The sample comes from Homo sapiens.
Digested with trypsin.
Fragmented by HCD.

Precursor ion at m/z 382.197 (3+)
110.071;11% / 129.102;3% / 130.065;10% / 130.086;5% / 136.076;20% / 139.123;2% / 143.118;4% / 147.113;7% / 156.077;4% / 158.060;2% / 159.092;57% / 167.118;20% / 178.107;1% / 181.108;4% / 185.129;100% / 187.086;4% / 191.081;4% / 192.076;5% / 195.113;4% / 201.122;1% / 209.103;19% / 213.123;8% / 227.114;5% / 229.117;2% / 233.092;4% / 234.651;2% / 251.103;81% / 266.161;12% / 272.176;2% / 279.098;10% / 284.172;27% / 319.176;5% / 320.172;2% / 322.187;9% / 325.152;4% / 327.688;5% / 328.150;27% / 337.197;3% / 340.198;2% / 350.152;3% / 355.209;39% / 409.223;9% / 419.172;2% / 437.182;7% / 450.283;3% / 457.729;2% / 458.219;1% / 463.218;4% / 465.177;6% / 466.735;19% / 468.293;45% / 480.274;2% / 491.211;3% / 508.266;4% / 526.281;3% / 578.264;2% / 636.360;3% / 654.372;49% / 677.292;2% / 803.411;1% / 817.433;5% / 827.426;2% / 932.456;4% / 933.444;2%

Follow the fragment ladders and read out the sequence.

The precursor sits at m/z 382.197 with charge 3+, so the neutral mass is 1143.569 Da.

Beginning at water plus a proton (19.018), read the y ions from the C-terminus:
y1 147.113: +128.095 = K
y2 284.172: +137.059 = H
y3 355.209: +71.037 = A
y4 468.293: +113.084 = L/I
y5 654.372: +186.079 = W
y6 817.433: +163.061 = Y
y7 932.456: +115.023 = D
How far from the last y ion to MH+? 212.12 = an unresolved gap

b series (read from the N-terminus; start 1.007, a proton):
b(n) 213.123: +212.116 = an unresolved gap
b(n) 328.150: +115.027 = D
b(n) 491.211: +163.061 = Y
b(n) 677.292: +186.081 = W

So far the sequence reads <gap 212.116>DYWLAHK, with masses in place of the unread parts. I and L are not distinguished.

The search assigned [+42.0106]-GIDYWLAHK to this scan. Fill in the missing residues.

[+42.0106]-GI accounts for the 212.116 gap (calc. 212.116).
Whole peptide: calculated 1143.571 Da, measured 1143.569.

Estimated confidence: high, 99%
Ions assigned: 110.071 = immonium H, 129.102 = y1-H2O+, 130.086 = y1-NH3+, 136.076 = immonium Y, 147.113 = y1+, 159.092 = immonium W, 178.107 = y3++, 181.108 = internal-AH-CO, 185.129 = a2+, 195.113 = b2-H2O+, 201.122 = internal-ID-CO, 209.103 = internal-AH, 213.123 = b2+, 229.117 = internal-ID, 234.651 = y4++, 251.103 = internal-DY-CO, 266.161 = y2-H2O+, 279.098 = internal-DY, 284.172 = y2+, 319.176 = y5-NH3++, 322.187 = internal-LAH, 327.688 = y5++, 328.150 = b3+, 337.197 = y3-H2O+, 350.152 = internal-YW, 355.209 = y3+, 409.223 = y6++, 450.283 = y4-H2O+, 457.729 = y7-H2O++, 458.219 = y7-NH3++, 463.218 = a4+, 465.177 = internal-DYW, 466.735 = y7++, 468.293 = y4+, 491.211 = b4+, 508.266 = internal-WLAH, 578.264 = internal-IDYW, 654.372 = y5+, 677.292 = b5+, 817.433 = y6+, 932.456 = y7+